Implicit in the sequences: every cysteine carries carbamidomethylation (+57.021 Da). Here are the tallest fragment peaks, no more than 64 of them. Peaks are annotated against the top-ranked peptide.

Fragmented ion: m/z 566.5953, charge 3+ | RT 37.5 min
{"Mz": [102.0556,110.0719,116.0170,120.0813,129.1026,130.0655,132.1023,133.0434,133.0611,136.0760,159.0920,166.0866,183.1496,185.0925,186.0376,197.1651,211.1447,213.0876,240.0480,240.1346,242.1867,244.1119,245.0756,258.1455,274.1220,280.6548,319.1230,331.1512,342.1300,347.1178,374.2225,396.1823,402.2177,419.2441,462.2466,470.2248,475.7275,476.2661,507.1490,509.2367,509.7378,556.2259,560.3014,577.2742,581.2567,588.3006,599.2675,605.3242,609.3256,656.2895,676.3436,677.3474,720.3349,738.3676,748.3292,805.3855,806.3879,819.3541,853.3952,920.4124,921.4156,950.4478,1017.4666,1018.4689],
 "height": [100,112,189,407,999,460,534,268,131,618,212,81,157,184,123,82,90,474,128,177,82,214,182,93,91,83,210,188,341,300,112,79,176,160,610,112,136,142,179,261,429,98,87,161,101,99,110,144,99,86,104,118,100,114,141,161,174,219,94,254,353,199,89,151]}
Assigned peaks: y1 132.1023, y5 609.3256, y6 738.3676, y7 853.3952, y8 950.4478, y8++ 475.7275, b2 242.1867, b3 402.2177, b4 588.3006, b5 748.3292, a3 374.2225, a4 560.3014, a5 720.3349, int(PDE) 342.1300, int(PDEK) 470.2248, int(CWC) 507.1490, int(PDEKE) 599.2675, int(PDEKEG) 656.2895, immonium E 102.0556, immonium C(cam) 133.0434, immonium Y 136.0760, immonium W 159.0920
ID: KICWCPDEKEGYI, 99%
Chemical formula: C75H112N18O23S2
Explained intensity: 31%
Backbone bonds with an ion: 8 of 12
Measured neutral mass: 1696.764 Da
Order not fixed by the main ion series: K1-I2, K9-Y12

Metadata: This sample is of Macrostomum lignano origin. Conditions of this sample: strain: DV1; material: tail tissue; extract: deglycosylated. The proteins had been digested by Lys-N. Acquired on Q Exactive with HCD.